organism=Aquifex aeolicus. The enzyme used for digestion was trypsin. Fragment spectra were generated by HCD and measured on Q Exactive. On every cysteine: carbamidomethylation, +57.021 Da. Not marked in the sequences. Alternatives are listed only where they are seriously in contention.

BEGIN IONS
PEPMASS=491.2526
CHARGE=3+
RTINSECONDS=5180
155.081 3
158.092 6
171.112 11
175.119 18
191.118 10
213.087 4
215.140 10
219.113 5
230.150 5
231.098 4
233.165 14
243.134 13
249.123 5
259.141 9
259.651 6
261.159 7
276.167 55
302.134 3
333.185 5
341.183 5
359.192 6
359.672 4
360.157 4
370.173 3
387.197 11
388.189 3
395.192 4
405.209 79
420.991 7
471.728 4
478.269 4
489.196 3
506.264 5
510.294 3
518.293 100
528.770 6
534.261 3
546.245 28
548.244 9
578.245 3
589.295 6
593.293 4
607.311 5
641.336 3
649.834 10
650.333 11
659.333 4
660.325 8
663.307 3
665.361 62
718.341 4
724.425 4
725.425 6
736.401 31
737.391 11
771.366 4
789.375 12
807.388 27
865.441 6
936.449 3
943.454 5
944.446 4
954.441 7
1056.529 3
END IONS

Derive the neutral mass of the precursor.
1470.736 Da, the result of (m/z minus 1.00728) times 3.

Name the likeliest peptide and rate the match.
TKEFTEAFLETR
How sure: very high

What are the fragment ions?
175.119 (y1) | 276.167 (y2) | 405.209 (y3) | 518.293 (y4) | 259.651 (y4(2+)) | 665.361 (y5) | 333.185 (y5(2+)) | 736.401 (y6) | 865.441 (y7) | 230.150 (b2) | 359.192 (b3) | 506.264 (b4) | 607.311 (b5) | 807.388 (b7) | 158.092 (y1-NH3) | 259.141 (y2-NH3) | 387.197 (y3-H2O) | 341.183 (b3-H2O) | 589.295 (b5-H2O) | 718.341 (b6-H2O) | 359.672 (b6-H2O(2+)) | 789.375 (b7-H2O) | 395.192 (b7-H2O(2+)) | 936.449 (b8-H2O) | 478.269 (a4) | 191.118 (internal AF-CO) | 213.087 (internal TE-H2O) | 215.140 (internal LE-CO) | 219.113 (internal AF) | 231.098 (internal TE) | 233.165 (internal FL-CO) | 243.134 (internal LE) | 249.123 (internal FT) | 261.159 (internal FL) | 302.134 (internal TEA)

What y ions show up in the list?
y1, y2, y3, y4, y5, y6 and y7.

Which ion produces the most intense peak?
m/z 518.293: y4, the last 4 residues (LETR), charge 1+.

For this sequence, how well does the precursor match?
Since the calculated m/z is 491.2524, the error works out to +0.3 ppm.

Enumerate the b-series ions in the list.
b2, b3, b4, b5 and b7.